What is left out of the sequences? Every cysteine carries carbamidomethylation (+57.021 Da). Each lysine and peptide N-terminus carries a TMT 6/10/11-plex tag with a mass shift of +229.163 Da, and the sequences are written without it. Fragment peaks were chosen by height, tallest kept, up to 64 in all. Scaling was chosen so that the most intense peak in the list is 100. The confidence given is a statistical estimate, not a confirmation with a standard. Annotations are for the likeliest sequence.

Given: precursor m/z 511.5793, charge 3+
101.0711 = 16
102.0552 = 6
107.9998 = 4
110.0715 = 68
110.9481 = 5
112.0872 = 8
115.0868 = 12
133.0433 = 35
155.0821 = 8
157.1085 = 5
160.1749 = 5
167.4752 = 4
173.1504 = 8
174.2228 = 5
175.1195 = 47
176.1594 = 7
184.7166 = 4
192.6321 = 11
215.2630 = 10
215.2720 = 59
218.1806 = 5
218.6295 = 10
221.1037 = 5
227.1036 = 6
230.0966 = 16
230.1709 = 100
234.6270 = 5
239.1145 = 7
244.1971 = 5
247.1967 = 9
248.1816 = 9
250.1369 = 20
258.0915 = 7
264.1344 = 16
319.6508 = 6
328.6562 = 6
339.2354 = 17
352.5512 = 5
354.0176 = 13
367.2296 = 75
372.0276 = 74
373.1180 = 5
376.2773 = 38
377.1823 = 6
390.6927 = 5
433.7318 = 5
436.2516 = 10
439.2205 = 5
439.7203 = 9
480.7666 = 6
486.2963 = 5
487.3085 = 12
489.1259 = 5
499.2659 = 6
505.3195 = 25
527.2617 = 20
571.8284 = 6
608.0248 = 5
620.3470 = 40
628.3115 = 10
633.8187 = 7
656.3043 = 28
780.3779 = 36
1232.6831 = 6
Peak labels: 376.2773 = y1 +K; 505.3195 = y2 +E; 620.3470 = y3 +D; 780.3779 = y4 +C; 390.6927 = y4(2+); 439.2205 = y5(2+) +P; 367.2296 = b1 +H; 527.2617 = b2 +C; 264.1344 = b2(2+); 656.3043 = b3 +E; 328.6562 = b3(2+); 377.1823 = b4(2+) +P; 487.3085 = y2-H2O; 319.6508 = b3-H2O(2+); 339.2354 = a1; 499.2659 = a2; 628.3115 = a3; 227.1036 = int. EP; 230.0966 = int. PC-CO; 258.0915 = int. PC; 373.1180 = int. PCD; 102.0552 = imm. E; 110.0715 = imm. H; 133.0433 = imm. C(cam); 230.1709 = intact tag
Candidate sequences:
* HCEPCDEK, firm
Monoisotopic mass: 1531.7165 Da; Precursor mass error: -0.3 ppm; Matched intensity: 57%; Cleavages seen: 7 of 7; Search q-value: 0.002; Protein match: Insulin-like growth factor-binding protein 5 (IGFBP5, P24593); Residues: 26-33

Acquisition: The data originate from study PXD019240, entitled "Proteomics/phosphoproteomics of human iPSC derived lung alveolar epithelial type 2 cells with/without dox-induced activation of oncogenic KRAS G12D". Biological source: Homo sapiens. Recorded for this sample: strain: iPSC line with NKX2-1 GFP and SFTPC tdTomato reporters; material: iPSC-derived alveolar epithelial type 2 cells; genotype: doxycycline-inducible KRAS G12D in AAVS1; extract: whole proteome; tmt mix: doxycycline vs vehicle. The proteins were cleaved with trypsin. Instrument of acquisition: Q Exactive HF-X. Where isotope peaks gave a fragment's charge, it was converted to its singly charged m/z.